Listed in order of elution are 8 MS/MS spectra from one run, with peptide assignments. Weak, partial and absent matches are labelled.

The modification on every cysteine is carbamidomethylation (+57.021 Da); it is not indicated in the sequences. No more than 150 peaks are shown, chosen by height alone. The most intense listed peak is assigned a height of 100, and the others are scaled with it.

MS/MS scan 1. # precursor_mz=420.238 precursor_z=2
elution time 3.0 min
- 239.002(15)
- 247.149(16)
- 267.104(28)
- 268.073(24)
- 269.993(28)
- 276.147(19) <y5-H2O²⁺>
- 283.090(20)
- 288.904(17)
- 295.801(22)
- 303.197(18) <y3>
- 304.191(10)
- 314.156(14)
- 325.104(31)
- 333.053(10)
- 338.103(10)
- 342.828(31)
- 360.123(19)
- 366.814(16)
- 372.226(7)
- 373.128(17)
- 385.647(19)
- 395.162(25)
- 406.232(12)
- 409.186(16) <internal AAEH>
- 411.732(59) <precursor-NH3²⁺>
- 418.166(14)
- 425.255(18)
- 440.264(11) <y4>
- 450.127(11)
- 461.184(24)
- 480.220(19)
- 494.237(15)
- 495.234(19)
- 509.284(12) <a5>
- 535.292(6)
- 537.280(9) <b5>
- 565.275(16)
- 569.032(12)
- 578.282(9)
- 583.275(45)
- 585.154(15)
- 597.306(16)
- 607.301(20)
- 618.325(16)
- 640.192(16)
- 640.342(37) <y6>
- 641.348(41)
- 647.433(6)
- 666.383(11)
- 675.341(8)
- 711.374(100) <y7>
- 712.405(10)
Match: KAAEHGVK 95%
Protein: Small ribosomal subunit protein uS11 (rpsK, B8H4F7)
Protein's organism: Caulobacter vibrioides

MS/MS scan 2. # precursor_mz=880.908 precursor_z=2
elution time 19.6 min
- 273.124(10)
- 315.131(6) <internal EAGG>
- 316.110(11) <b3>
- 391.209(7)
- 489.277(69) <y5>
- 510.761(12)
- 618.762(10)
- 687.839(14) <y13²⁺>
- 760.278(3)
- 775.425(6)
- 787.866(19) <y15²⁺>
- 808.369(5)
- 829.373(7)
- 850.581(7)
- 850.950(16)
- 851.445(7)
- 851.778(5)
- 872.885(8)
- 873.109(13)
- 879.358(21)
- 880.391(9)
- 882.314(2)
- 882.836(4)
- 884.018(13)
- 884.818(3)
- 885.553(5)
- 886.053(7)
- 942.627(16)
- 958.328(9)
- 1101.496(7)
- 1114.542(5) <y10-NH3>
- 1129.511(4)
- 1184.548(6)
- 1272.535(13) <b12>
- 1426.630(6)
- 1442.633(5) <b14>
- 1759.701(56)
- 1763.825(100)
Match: GEEAGGEIEREDVASGR 90%
Protein: GntR-family transcriptional regulator (CCNA_01487, A0A0H3C875)
Protein's organism: Caulobacter vibrioides

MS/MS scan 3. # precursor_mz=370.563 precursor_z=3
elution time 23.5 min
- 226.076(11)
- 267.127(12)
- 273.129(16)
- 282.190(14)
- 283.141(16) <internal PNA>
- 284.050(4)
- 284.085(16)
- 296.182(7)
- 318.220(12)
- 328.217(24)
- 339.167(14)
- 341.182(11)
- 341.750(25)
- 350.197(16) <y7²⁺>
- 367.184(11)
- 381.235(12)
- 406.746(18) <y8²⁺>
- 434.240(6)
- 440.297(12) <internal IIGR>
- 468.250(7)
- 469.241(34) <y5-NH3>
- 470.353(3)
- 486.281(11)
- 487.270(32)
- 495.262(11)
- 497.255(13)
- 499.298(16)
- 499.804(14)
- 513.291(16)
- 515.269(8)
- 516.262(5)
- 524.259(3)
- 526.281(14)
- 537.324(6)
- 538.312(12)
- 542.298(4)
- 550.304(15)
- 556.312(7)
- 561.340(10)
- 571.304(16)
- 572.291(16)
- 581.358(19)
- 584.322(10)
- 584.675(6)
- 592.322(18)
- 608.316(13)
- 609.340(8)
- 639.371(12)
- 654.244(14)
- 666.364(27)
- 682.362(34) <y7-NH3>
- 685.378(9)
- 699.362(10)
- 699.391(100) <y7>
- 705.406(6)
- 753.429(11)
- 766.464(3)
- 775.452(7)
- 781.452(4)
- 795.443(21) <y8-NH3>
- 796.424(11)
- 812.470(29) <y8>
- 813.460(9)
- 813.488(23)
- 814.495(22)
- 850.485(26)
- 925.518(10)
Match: IAIIGRPNAGK 60%

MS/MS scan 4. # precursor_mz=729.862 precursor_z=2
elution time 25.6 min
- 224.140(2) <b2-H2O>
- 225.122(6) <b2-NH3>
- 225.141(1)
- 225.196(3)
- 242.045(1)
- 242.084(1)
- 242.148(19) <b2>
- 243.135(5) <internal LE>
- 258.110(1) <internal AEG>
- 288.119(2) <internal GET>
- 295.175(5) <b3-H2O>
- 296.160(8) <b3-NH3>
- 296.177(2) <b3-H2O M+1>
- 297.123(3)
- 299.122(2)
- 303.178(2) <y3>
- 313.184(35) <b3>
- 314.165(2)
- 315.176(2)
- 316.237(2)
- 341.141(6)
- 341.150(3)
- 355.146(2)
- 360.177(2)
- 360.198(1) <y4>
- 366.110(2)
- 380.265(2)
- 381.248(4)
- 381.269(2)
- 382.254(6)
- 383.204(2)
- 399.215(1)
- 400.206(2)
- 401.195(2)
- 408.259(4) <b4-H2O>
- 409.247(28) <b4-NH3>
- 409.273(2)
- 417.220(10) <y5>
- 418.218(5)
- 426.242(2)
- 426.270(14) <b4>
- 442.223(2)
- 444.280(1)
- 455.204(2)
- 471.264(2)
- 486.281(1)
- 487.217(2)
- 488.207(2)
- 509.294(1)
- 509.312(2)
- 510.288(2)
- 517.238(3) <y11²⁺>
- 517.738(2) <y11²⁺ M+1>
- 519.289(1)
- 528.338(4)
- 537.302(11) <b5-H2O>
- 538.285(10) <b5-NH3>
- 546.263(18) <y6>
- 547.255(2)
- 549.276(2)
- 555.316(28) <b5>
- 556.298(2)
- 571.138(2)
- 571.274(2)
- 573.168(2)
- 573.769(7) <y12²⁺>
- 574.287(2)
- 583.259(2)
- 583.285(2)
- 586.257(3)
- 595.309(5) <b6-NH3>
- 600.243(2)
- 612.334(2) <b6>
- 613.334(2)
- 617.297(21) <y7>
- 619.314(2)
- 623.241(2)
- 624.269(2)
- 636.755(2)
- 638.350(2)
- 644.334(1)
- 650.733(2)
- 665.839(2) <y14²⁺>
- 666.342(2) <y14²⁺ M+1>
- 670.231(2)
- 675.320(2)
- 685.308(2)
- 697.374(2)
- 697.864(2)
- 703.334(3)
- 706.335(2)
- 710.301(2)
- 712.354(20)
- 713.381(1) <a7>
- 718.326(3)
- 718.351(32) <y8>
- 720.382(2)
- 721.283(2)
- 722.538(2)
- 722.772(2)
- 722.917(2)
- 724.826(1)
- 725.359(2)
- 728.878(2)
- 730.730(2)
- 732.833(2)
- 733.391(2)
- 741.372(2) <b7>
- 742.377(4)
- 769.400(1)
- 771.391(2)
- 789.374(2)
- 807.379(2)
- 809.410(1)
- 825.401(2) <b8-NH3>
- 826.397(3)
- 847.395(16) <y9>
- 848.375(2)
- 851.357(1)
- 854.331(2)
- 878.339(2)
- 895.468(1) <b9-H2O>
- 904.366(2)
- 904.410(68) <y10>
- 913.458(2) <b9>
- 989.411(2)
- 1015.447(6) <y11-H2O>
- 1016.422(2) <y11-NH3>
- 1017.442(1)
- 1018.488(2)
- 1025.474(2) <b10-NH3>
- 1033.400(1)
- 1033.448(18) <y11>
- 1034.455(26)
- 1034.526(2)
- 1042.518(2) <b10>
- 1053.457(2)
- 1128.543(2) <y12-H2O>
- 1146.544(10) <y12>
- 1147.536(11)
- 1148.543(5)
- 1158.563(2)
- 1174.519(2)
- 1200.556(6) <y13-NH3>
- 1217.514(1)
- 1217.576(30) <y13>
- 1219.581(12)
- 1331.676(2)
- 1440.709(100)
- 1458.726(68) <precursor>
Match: QLALEGETAEGGAGR 99%
Protein: TonB-dependent receptor (CCNA_00214, A0A0H3C421)
Protein's organism: Caulobacter vibrioides

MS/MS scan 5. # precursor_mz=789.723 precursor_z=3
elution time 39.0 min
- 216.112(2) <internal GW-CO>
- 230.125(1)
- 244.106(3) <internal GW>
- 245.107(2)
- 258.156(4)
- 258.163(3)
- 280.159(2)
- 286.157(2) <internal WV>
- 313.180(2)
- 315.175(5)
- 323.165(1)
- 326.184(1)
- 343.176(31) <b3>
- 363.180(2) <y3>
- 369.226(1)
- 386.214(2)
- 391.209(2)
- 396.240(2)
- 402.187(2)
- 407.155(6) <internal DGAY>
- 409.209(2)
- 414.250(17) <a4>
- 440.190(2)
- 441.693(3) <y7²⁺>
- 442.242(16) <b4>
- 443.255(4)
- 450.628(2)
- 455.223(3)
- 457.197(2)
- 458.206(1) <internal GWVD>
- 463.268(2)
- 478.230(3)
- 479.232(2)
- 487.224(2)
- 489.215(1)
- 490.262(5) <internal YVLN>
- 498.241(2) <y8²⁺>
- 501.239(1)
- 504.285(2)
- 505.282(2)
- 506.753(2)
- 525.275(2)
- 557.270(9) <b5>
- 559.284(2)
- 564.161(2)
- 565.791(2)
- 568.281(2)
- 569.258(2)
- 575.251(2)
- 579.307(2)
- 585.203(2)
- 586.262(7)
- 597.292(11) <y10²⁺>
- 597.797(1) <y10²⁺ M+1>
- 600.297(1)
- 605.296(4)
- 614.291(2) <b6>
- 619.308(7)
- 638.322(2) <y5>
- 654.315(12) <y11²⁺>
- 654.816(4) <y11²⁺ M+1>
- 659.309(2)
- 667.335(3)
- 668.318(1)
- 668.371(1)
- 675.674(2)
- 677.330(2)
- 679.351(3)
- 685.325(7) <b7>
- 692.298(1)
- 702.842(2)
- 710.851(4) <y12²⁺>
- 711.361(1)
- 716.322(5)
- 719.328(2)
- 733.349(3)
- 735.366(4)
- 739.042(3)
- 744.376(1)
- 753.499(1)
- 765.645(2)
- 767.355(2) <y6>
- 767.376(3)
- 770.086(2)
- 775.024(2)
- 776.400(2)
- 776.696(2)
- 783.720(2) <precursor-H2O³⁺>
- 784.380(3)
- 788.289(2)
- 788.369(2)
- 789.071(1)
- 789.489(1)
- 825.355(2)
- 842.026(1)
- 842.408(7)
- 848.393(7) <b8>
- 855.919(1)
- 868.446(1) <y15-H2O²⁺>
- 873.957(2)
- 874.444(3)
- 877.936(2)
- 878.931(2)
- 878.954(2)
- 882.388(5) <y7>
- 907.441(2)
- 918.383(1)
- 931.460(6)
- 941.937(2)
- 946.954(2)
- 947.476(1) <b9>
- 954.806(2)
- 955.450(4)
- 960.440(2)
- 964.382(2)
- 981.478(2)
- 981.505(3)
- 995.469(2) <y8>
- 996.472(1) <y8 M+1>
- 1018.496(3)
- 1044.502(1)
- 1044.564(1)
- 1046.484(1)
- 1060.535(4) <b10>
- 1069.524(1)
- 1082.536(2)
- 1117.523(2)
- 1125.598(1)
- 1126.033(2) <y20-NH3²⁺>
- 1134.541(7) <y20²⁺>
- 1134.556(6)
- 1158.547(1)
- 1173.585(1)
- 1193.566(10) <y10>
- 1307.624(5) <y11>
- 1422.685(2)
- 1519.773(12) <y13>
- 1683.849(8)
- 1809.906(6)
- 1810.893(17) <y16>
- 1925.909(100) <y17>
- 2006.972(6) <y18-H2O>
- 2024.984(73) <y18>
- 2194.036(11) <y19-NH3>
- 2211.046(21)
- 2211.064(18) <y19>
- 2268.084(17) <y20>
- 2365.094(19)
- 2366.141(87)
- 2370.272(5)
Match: VGWVDGAYVLNPTLDEM(ox)KESK 99%
Protein: Polyribonucleotide nucleotidyltransferase (pnp, B8GWZ0)
Protein's organism: Caulobacter vibrioides

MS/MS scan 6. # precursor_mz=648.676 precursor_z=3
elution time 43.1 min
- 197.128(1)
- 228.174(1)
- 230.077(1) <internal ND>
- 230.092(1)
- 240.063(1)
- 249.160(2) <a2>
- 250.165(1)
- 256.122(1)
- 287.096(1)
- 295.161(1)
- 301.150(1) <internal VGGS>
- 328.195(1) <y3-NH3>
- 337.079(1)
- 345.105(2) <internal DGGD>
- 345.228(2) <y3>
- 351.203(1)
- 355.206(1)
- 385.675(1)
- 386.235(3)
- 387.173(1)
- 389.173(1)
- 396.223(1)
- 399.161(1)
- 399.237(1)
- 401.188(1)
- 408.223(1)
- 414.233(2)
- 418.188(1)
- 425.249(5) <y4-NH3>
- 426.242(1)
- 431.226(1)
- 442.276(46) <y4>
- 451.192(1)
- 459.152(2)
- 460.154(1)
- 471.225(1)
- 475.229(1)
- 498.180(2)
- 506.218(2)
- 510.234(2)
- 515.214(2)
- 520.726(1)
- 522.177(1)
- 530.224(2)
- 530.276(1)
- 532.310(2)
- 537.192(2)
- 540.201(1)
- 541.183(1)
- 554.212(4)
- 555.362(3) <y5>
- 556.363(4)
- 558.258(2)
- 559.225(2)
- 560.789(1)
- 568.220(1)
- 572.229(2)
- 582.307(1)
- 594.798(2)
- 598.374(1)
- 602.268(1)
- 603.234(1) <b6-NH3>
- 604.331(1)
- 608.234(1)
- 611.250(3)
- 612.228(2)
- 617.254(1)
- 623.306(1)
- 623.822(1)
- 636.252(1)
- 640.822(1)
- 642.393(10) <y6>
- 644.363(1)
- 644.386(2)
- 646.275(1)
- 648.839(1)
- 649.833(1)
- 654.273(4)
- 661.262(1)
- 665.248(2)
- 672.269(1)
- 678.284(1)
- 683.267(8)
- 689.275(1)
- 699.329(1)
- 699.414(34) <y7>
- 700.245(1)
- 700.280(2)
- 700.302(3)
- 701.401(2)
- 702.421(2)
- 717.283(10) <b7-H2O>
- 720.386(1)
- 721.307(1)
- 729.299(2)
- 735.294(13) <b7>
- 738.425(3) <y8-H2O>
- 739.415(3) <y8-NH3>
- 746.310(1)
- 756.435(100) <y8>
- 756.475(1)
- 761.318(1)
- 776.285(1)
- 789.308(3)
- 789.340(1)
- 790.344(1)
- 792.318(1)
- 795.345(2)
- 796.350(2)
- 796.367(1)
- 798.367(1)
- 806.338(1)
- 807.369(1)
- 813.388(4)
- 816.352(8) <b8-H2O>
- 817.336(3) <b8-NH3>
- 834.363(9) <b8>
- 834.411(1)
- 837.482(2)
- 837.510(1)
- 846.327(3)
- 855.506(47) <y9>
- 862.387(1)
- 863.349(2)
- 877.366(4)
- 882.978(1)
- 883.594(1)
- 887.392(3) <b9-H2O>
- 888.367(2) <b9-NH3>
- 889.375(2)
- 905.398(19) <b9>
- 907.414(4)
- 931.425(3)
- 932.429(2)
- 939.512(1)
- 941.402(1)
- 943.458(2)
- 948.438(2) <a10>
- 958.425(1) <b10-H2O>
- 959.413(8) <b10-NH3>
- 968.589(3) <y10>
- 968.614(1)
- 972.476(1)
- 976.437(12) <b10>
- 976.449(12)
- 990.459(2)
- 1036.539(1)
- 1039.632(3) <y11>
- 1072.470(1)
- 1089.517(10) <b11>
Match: YLNDGGDVAAIVGGSIPLGR 99%
Protein: Cobalt-zinc-cadmium resistance protein czcC (CCNA_02471, A0A0H3CAK6)
Protein's organism: Caulobacter vibrioides

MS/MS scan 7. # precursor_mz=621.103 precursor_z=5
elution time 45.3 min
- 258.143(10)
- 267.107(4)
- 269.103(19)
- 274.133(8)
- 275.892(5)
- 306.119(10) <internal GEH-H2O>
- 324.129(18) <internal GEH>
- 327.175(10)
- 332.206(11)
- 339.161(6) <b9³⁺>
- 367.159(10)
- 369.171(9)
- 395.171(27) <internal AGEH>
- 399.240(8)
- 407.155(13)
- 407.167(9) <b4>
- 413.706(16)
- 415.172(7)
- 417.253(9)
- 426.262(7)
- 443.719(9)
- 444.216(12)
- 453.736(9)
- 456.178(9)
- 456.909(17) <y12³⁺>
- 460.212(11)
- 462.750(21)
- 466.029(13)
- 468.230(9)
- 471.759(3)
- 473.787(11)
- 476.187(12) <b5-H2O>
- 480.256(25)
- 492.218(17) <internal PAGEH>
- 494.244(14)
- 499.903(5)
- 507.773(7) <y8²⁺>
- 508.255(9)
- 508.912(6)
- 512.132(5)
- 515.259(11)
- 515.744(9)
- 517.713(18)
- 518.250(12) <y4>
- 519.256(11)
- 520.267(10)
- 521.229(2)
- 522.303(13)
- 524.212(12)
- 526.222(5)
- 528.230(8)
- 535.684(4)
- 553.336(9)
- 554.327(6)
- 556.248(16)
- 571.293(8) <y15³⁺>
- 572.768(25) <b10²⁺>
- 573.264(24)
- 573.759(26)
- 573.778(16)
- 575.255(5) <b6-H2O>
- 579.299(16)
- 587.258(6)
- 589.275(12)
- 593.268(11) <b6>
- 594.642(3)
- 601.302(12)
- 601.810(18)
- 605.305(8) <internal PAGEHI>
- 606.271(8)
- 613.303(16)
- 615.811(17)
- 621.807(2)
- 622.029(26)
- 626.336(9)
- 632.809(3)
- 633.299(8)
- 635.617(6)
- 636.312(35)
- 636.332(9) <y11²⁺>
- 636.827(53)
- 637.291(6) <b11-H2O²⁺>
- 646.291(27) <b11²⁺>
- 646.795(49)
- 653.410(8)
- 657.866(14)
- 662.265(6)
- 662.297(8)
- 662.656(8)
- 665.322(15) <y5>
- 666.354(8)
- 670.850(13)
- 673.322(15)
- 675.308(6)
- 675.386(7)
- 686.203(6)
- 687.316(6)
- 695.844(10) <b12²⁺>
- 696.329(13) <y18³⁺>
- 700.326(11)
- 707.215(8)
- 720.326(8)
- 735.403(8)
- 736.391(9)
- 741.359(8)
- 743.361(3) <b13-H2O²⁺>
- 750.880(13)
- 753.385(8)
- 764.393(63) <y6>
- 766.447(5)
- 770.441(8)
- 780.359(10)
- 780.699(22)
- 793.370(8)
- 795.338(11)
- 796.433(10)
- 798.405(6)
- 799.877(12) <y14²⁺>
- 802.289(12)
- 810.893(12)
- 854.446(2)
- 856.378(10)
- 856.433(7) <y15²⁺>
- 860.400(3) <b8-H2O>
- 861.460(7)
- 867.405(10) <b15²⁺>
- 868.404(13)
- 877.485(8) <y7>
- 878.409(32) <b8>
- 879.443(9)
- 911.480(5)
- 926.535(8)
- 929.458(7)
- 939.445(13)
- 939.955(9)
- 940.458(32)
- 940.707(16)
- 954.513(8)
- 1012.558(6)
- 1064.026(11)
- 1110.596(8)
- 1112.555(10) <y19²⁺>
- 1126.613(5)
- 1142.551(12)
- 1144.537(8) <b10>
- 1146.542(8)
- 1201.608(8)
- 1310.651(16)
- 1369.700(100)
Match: DGPHSVWVHEFVLDDPAGEHIVFDEVR 99%
Protein: NAD-specific glutamate dehydrogenase GdhZ (gdhZ, A0A0H3C571)
Protein's organism: Caulobacter vibrioides

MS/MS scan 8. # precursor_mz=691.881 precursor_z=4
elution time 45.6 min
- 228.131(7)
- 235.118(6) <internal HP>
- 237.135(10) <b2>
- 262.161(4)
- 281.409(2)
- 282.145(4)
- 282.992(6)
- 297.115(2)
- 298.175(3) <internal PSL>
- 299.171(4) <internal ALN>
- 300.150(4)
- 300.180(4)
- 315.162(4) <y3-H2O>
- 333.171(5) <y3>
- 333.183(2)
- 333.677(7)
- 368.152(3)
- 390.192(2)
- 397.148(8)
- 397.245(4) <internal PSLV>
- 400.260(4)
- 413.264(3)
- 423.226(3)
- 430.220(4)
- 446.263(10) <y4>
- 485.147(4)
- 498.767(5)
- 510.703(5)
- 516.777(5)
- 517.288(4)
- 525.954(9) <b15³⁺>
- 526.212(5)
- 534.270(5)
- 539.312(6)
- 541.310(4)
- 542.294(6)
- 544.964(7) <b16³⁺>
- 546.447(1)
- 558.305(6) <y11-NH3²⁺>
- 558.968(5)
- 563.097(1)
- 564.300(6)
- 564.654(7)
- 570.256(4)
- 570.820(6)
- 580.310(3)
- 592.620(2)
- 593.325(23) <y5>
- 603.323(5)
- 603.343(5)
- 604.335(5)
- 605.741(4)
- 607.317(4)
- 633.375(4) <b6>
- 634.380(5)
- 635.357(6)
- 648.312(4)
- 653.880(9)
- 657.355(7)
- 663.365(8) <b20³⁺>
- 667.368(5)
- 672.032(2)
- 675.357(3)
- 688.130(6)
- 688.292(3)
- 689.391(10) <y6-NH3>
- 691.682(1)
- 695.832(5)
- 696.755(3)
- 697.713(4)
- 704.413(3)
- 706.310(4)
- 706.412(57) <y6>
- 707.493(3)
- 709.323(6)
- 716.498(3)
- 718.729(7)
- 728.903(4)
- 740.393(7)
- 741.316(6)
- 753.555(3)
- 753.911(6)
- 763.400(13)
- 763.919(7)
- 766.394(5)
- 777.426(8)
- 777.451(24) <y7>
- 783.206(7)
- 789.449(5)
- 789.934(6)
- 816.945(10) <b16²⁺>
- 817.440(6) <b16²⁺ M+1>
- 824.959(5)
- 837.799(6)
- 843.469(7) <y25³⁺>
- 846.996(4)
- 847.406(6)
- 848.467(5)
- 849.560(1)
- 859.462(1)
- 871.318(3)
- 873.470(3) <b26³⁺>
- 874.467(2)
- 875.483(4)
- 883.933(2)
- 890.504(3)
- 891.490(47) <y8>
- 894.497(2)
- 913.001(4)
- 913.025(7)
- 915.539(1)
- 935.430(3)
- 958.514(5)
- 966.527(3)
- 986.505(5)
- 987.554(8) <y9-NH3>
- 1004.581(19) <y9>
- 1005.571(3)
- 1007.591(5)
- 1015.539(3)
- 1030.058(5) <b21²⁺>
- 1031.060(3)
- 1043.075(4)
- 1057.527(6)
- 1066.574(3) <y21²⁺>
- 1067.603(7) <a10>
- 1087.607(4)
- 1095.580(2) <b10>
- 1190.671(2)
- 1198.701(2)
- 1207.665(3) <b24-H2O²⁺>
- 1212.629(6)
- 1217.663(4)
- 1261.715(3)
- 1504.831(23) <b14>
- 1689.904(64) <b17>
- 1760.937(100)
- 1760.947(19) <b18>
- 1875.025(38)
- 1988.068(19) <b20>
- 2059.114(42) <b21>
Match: VHPSLVPLDHPLAQAGGALNALFIEGK 99%
Protein: Homoserine dehydrogenase (CCNA_01447, A0A0H3C7Y3)
Protein's organism: Caulobacter vibrioides

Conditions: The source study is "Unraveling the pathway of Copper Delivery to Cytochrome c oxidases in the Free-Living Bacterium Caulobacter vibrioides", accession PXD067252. Organism(s): Caulobacter vibrioides NA1000. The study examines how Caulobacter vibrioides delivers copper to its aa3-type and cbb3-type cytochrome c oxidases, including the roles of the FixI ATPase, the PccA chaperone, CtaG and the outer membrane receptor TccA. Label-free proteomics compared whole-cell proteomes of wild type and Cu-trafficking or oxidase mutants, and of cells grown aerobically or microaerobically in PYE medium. Sample details: strain: NA1000; material: whole cells. The protease here was trypsin. The mass spectrometer used for acquisition was timsTOF Pro.